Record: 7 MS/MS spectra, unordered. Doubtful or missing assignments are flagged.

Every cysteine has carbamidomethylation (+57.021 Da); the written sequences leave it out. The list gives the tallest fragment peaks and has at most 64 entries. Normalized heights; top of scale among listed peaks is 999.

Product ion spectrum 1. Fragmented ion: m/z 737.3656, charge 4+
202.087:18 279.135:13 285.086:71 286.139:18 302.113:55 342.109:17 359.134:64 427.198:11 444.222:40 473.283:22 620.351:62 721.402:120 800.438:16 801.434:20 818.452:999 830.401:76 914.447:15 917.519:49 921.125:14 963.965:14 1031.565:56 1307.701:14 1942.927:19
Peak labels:
mz,ion
473.283,y4
620.351,y5 +F
721.402,y6 +T
818.452,y7 +P
917.519,y8 +V
1031.565,y9 +N
1307.701,y11 +YL
302.113,b2 +WD
359.134,b3 +G
800.438,y7-18
286.139,internal DGI
Suggested sequence: WDGIAEDKSAGHDEKYLNVPTFNLAR, fairly high
Modifications: none
Molecular formula: C131H196N36O42
Measured neutral mass: 2945.433 Da

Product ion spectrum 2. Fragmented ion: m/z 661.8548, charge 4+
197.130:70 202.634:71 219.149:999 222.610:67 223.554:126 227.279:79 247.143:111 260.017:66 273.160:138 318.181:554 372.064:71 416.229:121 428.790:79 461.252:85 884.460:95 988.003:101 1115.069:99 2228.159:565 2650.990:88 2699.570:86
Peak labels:
mz,ion
461.252,y3 +WQK
416.229,y6^2 +VRD
988.003,y16^2
2228.159,y19 +GPV
318.181,b3 +GIF
Suggested sequence: GIFVGPVSDKTLDELLEVRDWQK, low
Measured neutral mass: 2643.390 Da

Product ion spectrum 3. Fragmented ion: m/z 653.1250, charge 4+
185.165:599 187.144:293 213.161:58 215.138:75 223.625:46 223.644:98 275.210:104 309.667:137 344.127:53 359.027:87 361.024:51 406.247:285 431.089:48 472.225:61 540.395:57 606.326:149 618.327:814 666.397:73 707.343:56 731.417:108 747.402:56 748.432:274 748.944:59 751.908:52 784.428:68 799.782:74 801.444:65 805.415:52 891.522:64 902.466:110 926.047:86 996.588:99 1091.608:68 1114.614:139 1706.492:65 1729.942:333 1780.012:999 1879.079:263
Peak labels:
mz,ion
275.210,y2 +KK
406.247,y3 +M
618.327,y5 +PD
309.667,y5^2
731.417,y6 +L
748.432,y13^2
799.782,y21^3
213.161,b2 +VL
1114.614,b10
1780.012,b16
1879.079,b17 +V
996.588,b18^2 +L
185.165,a2
344.127,internal PDM
472.225,internal PDMK
Suggested sequence: VLSSRPFLVDVRPAIEVLPDMKK, fairly high
Modifications: none
Molecular formula: C119H201N31O32S
Measured neutral mass: 2608.471 Da

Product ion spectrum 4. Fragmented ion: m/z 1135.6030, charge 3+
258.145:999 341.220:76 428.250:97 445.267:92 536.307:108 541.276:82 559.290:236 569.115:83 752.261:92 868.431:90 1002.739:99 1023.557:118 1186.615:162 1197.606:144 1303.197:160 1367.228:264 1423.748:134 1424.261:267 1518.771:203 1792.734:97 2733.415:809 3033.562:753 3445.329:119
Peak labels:
mz,ion
536.307,y4
1023.557,y9
1186.615,y10 +Y
1303.197,y23^2
2733.415,y25 +GA
1367.228,y25^2
1423.748,y26^2 +I
258.145,b3 +SAV
428.250,b5 +IG
559.290,b6 +M
541.276,b6-18
341.220,internal AVIG
1424.261,y26^2 isotope
Suggested sequence: SAVIGMIGAVLGIERDHSLGEIYGPGYLELFK, fairly high
Modifications: none
Molecular formula: C156H246N38O45S
Measured neutral mass: 3403.787 Da

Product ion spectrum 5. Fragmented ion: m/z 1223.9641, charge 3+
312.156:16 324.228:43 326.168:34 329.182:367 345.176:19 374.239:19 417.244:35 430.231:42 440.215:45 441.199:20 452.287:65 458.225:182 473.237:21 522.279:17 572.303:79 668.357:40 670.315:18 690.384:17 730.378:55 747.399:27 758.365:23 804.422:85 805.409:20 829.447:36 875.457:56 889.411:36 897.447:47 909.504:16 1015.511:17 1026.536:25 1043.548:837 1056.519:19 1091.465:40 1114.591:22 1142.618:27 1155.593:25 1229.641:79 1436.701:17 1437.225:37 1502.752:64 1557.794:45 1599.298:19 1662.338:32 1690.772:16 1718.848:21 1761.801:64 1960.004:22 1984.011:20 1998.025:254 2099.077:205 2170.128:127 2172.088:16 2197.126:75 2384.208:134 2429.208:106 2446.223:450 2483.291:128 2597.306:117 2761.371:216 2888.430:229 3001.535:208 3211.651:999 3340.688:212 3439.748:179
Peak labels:
mz,ion
374.239,y3 +QVK
690.384,y6 +STQ
747.399,y7 +G
804.422,y8 +G
875.457,y9 +A
1043.548,y11 +PA
522.279,y11^2
1142.618,y12 +V
1229.641,y13 +S
1998.025,y20
2099.077,y21 +T
2384.208,y23 +WV
2483.291,y24 +V
2761.371,y26 +YD
329.182,b3 +TQV
458.225,b4 +E
668.357,b6 +PI
909.504,b8 +LQ
730.378,y7-17
1436.701,y27-17^2
1662.338,y31-18^2
312.156,b3-17
440.215,b4-18
441.199,b4-17
430.231,a4
324.228,internal PIL
452.287,internal PILQ
670.315,internal PGREET
Suggested sequence: TQVEPILQYDVWVTPGREETVSVPAAGGSTQQVK, fairly high
Modifications: none
Molecular formula: C162H257N43O54
Measured neutral mass: 3668.870 Da

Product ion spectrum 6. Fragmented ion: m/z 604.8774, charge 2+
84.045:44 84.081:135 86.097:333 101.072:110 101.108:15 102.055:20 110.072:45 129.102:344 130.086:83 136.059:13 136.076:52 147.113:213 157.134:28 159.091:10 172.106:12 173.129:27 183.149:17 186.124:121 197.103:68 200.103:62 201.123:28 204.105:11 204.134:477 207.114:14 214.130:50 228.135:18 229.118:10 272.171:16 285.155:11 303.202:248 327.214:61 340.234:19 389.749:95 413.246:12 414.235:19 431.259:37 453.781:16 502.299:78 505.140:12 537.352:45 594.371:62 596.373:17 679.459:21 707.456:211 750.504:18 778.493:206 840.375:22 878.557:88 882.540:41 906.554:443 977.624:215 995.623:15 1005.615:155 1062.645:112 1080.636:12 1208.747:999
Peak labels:
mz,ion
147.113,y1 +K
204.134,y2 +G
303.202,y3 +V
431.259,y4 +Q
502.299,y5 +A
882.540,y9
995.623,y10 +L
214.130,b2 +GR
327.214,b3 +L
537.352,b5 +PL
594.371,b6 +G
707.456,b7 +I
778.493,b8 +A
389.749,b8^2
906.554,b9 +Q
453.781,b9^2
1005.615,b10 +V
1062.645,b11 +G
129.102,y1-18
130.086,y1-17
186.124,y2-18
414.235,y4-17
197.103,b2-17
679.459,a7
878.557,a9
977.624,a10
1208.747,prec
172.106,internal AQ-28
200.103,internal AQ
228.135,internal QV
285.155,internal QVG
84.045,imm(Q-17)
84.081,imm(K-17)
86.097,imm(L/I)
101.072,imm(Q)
101.108,imm(K)
Suggested sequence: GRLPLGIAQVGK, high
Modifications: none
Molecular formula: C54H97N17O14
Measured neutral mass: 1207.740 Da

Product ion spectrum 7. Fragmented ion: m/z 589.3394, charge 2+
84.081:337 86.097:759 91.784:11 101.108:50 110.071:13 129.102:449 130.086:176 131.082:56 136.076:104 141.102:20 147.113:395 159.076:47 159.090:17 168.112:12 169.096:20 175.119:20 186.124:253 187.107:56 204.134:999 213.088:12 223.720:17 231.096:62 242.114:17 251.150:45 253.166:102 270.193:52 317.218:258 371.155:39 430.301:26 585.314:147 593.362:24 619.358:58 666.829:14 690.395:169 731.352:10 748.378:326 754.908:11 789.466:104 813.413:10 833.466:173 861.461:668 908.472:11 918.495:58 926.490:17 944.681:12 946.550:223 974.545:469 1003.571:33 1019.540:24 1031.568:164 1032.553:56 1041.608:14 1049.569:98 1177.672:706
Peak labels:
mz,ion
147.113,y1 +K
204.134,y2 +G
317.218,y3 +L
430.301,y4 +L
593.362,y5 +Y
270.193,b2 +LR
585.314,b4 +WE
748.378,b5 +Y
861.461,b6 +L
974.545,b7 +L
1031.568,b8 +G
129.102,y1-18
130.086,y1-17
186.124,y2-18
187.107,y2-17
253.166,b2-17
731.352,b5-17
833.466,a6
946.550,a7
1003.571,a8
1177.672,prec
84.081,imm(K-17)
86.097,imm(L/I)
101.108,imm(K)
136.076,imm(Y)
159.090,imm(W)
Suggested sequence: LRWEYLLGK, high
Modifications: none
Molecular formula: C57H88N14O13
Measured neutral mass: 1176.664 Da

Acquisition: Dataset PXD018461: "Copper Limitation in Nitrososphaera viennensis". Biological source: Nitrososphaera viennensis EN76. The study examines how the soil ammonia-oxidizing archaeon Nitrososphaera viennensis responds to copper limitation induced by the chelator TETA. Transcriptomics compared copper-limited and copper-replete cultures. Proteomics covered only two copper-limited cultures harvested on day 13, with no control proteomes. The digestion used trypsin. The peptides were measured on Q Exactive Plus. Peaks come from MaxQuant's processed lists, in which most multiply charged fragments are given as 1+.